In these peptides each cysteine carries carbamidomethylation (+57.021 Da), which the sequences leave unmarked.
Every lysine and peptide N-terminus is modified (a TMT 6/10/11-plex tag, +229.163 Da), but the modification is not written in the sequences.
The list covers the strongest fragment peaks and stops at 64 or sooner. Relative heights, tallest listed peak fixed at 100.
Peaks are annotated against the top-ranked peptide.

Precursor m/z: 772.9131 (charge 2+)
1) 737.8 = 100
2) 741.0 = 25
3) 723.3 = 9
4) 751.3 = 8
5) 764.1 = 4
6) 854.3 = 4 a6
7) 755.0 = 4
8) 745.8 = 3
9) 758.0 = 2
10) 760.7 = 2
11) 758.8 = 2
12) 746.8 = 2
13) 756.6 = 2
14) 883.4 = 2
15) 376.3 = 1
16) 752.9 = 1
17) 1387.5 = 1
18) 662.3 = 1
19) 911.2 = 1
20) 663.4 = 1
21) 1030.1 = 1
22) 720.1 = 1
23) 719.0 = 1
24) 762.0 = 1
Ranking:
  AM(ox)ADFTTWK (0.90)
Modified residues: oxidation on M2
Calculated mass: 1543.8110 Da
Matched intensity: 2%
Backbone bonds with an ion: 0 of 8
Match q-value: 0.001
Protein match: Midasin (MDN1, Q9NU22)
Organism: Homo sapiens
Order taken from the database: A1-K9

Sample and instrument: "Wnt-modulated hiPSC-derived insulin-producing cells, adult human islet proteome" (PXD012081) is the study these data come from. Biological source: Homo sapiens. Conditions of this sample: run type: fraction series; material: hiPSC-derived pancreatic endocrine cells and adult pancreatic islets (mixed in TMT pool); extract: basic pH reversed-phase peptide fraction. Proteins were digested with trypsin. Fragmentation was carried out by CID, with Orbitrap Fusion as the instrument. MS2 resolution: low (0.5 m/z tolerance).